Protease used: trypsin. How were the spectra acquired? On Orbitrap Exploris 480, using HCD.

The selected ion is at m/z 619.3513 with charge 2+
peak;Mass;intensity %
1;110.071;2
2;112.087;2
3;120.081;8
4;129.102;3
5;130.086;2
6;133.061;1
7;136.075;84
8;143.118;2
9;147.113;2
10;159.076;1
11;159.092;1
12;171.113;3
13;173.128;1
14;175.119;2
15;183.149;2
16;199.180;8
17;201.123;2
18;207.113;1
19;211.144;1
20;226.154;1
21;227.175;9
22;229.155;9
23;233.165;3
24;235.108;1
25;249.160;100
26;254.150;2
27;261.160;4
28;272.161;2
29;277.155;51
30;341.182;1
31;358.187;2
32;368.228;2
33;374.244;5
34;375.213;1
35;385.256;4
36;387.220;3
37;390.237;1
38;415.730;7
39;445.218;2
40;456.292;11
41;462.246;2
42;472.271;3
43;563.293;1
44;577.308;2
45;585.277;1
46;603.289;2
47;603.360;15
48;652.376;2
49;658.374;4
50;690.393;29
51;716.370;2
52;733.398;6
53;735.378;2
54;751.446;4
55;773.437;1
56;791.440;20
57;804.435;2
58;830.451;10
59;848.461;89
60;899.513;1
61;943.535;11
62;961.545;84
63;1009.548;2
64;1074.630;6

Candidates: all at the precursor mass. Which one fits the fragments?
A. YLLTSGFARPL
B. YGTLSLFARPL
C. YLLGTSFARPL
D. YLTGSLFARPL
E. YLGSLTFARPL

Choice C (YLLGTSFARPL). Matches (b and y ions) = 10 for A, 6 for B, 12 for C, 8 for D and 8 for E.

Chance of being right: 0.99
Matched peaks:
y2 229.155
y3 385.256
y4 456.292
y5 603.360
y6 690.393
y7 791.440
y8 848.461
y9 961.545
y10 1074.630
b2 277.155
b3 390.237
b9 1009.548
y2-H2O 211.144
y3-NH3 368.228
y7-H2O 773.437
y7-H2O++ 387.220
y8-H2O 830.451
y8-H2O++ 415.730
y9-H2O 943.535
y9-H2O++ 472.271
a2 249.160
LG-CO internal 143.118
GT internal 159.076
LG internal 171.113
LL-CO internal 199.180
SF-CO internal 207.113
LL internal 227.175
SF internal 235.108
LGT-H2O internal 254.150
LGT internal 272.161
FAR internal 375.213
SFAR internal 462.246
imm. R-NH3 112.087
imm. F 120.081
imm. Y 136.075